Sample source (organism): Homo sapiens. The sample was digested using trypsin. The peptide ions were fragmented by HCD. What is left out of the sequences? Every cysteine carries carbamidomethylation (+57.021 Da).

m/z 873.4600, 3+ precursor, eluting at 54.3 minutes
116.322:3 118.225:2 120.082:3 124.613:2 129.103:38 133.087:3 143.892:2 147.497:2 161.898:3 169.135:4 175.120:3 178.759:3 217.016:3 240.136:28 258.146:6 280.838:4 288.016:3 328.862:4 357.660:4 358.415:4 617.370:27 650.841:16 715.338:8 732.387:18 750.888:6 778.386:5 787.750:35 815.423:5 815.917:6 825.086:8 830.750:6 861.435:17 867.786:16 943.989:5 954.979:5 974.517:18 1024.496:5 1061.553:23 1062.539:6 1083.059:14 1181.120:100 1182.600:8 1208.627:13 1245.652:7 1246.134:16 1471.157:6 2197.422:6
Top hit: KEPVKERPVSEMFSLEDSIIER (probable)
PTMs: none
Molecular formula: C114H188N30O38S
Precursor mass error: +6.1 ppm
Neutral mass: 2617.358 Da
Peak labels:
m/z 1181.120: y20++
m/z 787.750: y20+++
m/z 240.136: b2-H2O+
m/z 617.370: y5+
m/z 1061.553: y9+
m/z 732.387: y6+
m/z 974.517: y8+
m/z 861.435: y7+
m/z 867.786: p-NH3+++
m/z 1083.059: y18++
m/z 1208.627: y10+
m/z 1245.652: y21++
m/z 258.146: b2+
m/z 943.989: b16++
m/z 778.386: y13++
m/z 120.082: F immonium
m/z 175.120: y1+